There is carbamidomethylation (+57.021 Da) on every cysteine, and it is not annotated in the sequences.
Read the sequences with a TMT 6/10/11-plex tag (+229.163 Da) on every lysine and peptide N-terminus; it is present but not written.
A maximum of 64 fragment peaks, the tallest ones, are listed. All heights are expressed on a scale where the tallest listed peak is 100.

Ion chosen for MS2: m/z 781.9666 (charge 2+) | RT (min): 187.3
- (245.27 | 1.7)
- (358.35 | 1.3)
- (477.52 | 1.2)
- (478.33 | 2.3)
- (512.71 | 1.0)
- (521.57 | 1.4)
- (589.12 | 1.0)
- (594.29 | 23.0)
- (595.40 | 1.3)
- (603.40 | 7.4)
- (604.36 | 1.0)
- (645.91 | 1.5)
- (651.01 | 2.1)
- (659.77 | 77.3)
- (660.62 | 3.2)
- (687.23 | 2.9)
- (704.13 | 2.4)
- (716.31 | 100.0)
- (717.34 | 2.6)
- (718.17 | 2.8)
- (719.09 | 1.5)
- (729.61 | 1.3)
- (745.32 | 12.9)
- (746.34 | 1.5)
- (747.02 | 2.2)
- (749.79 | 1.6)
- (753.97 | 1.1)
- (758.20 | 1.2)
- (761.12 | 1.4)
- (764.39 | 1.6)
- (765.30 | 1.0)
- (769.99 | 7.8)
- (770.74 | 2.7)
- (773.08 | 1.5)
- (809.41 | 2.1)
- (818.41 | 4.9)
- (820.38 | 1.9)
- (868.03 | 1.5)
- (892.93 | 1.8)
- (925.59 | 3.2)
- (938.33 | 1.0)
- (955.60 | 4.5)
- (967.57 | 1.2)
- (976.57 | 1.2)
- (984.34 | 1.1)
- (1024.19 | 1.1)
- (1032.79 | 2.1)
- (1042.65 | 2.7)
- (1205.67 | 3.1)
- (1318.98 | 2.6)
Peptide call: TTALEPLSYLLL (90%)
Elemental formula: C71[13C]4H124N13[15N]O21
Calculated mass: 1561.9170 Da
Error: +1.1 ppm
Share of listed intensity explained: 9%
Source protein: V-type proton ATPase subunit H (PAPYR_4911, A0ABQ8UIR4)
Residues: 78-89
Taxon: Paratrimastix pyriformis
Cleavage: one end was not made by the enzyme
Peak assignments:
745.32	b5
746.34	b5 iso1
818.41	y7
955.60	b7
1205.67	b9
1318.98	b10

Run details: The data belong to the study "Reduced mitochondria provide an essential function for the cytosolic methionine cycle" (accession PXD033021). Sample origin: Paratrimastix pyriformis. The sample: material: cells; tmt channels: differential centrifugation subcellular fractions (LOPIT). Digested with trypsin. MS2 spectra: CID, acquired on Orbitrap Fusion. The fragment scans are low resolution (about ±0.5 m/z).